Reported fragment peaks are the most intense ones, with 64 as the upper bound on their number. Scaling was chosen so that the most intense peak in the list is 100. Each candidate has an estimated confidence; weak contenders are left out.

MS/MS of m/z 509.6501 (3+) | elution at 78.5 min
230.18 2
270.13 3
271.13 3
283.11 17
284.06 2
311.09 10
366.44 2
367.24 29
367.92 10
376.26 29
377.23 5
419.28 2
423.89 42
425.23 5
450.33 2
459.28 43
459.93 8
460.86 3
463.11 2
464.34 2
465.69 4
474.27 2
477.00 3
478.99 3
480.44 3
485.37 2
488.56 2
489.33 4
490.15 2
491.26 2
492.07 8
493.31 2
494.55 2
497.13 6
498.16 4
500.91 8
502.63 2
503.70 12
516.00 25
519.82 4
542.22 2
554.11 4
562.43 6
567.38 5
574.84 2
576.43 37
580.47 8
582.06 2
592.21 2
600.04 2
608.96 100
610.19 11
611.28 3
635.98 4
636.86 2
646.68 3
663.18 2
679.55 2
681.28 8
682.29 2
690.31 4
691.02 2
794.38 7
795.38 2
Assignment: FYGELALK[TMT6plex]K[TMT6plex]
Match probability: 99%
Mods: a TMT 6/10/11-plex tag on K8 and a TMT 6/10/11-plex tag on K9 | Monoisotopic mass: 1525.9274 Da | Precursor error: +0.7 ppm | Intensity explained: 71% | Backbone bonds with an ion: 7 of 8 | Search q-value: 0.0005 | Source protein: DNA-dependent protein kinase catalytic subunit (PRKDC, P78527) | Taxon: Homo sapiens | Order not fixed by the main ion series: F1-Y2
Ions assigned:
608.96 → y7^2
459.28 → y4^2
423.89 → y3^2
576.43 → b8^2
376.26 → y1
367.24 → y2^2
516.00 → y5^2
283.11 → a2
503.70 → parent-18^3
311.09 → b2
580.47 → y6^2
681.28 → b6
794.38 → b7
497.13 → b4
377.23 → y1 13C
682.29 → b6 13C
592.21 → b5-18
795.38 → b7 13C

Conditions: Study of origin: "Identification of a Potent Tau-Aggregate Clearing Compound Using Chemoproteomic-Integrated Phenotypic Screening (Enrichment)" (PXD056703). The origin of the sample is Homo sapiens. Sample details: strain: SH-SY5Y; material: cell lysate; extract: streptavidin enrichment of probe-labelled proteins. Digestion enzyme: trypsin. Instrument and fragmentation method: Orbitrap Fusion Lumos, CID. MS2 resolution: low (0.5 m/z tolerance).